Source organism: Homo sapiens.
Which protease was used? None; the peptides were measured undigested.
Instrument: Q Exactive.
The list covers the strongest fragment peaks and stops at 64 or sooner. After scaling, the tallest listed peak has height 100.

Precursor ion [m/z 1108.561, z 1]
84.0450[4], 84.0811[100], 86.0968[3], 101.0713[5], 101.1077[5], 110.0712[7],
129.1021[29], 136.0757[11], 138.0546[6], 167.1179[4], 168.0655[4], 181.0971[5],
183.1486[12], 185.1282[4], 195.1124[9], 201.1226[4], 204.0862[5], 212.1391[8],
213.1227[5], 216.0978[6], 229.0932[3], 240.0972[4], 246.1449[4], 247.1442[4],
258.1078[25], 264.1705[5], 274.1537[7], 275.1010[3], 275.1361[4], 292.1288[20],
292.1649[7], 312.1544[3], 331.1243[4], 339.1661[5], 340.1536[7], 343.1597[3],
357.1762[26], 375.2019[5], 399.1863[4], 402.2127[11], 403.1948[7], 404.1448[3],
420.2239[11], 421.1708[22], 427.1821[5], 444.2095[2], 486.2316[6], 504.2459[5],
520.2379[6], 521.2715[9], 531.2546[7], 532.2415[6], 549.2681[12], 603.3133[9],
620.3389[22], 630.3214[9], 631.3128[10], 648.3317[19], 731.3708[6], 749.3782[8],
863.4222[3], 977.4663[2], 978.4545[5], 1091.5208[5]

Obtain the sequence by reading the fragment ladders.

For the precursor at m/z 1108.561 in charge state 1+, the neutral mass is 1107.554 Da.

For the b series, read from the N-terminus and start from a proton (1.007):
b2 292.1649: +291.1576 = a gap that fits K + Y (order open)
b3 420.2239: +128.0590 = Q
b4 549.2681: +129.0442 = E
b5 648.3317: +99.0636 = V
b6 749.3782: +101.0465 = T
b7 863.4222: +114.0440 = N
b8 977.4663: +114.0441 = N
Mass difference, last b ion to MH+ minus H2O: 113.08 = L/I

That gives [291.1576 Da]QEVTNNL; these steps do not settle the rest. Each L may be isoleucine.

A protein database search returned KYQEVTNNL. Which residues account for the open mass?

KY accounts for the 291.1576 gap (calc. 291.158).
The whole peptide comes to 1107.556 Da, against 1107.554 measured.

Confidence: very strong, 99%
Annotation:
  84.0811 immonium K-NH3
  357.1762 internal QEV
  620.3389 a(5)
  421.1708 internal YQE
  648.3317 b(5)
  549.2681 b(4)
  420.2239 b(3)
  136.0757 immonium Y
  631.3128 b(5)-NH3
  521.2715 a(4)
  630.3214 b(5)-H2O
  749.3782 b(6)
  531.2546 b(4)-H2O
  292.1649 b(2)
  520.2379 internal YQEV
  532.2415 b(4)-NH3
  731.3708 b(6)-H2O
  101.1077 a(1)
  1091.5208 precursor-NH3
  339.1661 internal QEV-H2O
  101.0713 immonium Q
  264.1705 a(2)
  246.1449 y(2)
  84.0450 immonium E-H2O
  863.4222 b(7)
  86.0968 immonium L/I
  444.2095 y(4)-NH3
  977.4663 b(8)